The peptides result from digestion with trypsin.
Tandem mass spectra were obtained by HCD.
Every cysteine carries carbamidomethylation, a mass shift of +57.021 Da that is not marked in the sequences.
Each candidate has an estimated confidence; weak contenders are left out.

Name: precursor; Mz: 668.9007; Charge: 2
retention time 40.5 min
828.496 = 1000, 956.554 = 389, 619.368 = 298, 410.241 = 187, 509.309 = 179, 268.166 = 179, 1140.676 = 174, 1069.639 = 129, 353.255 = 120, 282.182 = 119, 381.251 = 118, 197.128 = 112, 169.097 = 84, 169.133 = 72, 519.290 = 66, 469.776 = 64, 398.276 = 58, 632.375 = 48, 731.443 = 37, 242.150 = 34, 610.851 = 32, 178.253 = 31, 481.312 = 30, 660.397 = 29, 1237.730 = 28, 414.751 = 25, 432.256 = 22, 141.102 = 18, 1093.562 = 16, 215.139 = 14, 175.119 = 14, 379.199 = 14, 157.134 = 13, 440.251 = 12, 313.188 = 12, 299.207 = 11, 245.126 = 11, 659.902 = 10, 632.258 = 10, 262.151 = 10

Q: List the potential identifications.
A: VPAIQPVLSGLSR (confidence 0.99)

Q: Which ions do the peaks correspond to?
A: 175.12 is y1, 262.15 is y2, 432.26 is y4, 519.29 is y5, 632.38 is y6, 731.44 is y7, 828.50 is y8, 414.75 is y8++, 956.55 is y9, 1069.64 is y10, 1140.68 is y11, 1237.73 is y12, 619.37 is y12++, 197.13 is b2, 268.17 is b3, 381.25 is b4, 509.31 is b5, 245.13 is y2-NH3, 469.78 is y9-H2O++, 610.85 is y12-NH3++, 169.13 is a2, 353.26 is a4, 481.31 is a5, 659.90 is precursor-H2O++, 141.10 is int. PA-CO, 169.10 is int. PA, 242.15 is int. IQ, 282.18 is int. PAI, 313.19 is int. AIQ, 410.24 is int. PAIQ

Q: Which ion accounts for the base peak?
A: m/z 828.496 is assigned as y8, that is, the last 8 residues (PVLSGLSR), charge 1+.

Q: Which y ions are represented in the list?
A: y1, y2, y4, y5, y6, y7, y8, y9, y10, y11 and y12.

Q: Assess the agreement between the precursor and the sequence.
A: Compared with the calculated m/z (668.9010), the error amounts to -0.4 ppm.